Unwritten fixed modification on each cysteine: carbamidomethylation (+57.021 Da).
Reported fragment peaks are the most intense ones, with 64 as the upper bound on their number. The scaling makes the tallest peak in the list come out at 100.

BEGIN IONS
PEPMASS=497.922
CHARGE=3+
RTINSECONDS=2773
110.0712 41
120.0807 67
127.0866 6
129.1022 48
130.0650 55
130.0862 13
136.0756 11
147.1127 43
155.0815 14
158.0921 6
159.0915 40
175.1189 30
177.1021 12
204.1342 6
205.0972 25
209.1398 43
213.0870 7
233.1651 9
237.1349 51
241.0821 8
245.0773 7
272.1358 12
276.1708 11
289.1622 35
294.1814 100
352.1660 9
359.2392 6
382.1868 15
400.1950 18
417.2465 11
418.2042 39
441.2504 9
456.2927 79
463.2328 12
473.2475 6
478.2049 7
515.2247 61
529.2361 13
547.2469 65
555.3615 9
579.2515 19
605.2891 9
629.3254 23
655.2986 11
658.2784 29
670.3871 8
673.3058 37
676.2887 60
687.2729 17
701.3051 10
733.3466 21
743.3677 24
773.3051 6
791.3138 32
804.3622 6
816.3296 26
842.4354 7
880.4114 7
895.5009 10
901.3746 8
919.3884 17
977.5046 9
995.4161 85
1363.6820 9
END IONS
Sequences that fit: {"ETGAHTPQDVPALR": 0.90}
Modifications: none | Molecular formula: C63H102N20O22 | Monoisotopic mass: 1490.7478 Da | Backbone bonds with an ion: 6 of 13 | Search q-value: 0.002
Annotated peaks: {"y4": 456.2927, "Imm-H": 110.0712, "y1": 175.1189, "b6-H2O": 579.2515, "b9-H2O": 919.3884, "y8": 895.5009, "y5": 555.3615, "y6": 670.3871, "b2-H2O": 213.0870, "b5-H2O": 478.2049, "y1-NH3": 158.0921, "b8-H2O": 804.3622, "y3": 359.2392}

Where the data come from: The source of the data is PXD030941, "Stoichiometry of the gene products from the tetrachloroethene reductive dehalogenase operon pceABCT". The proteins were cleaved with trypsin. Mass spectrometer: Orbitrap Exploris 480.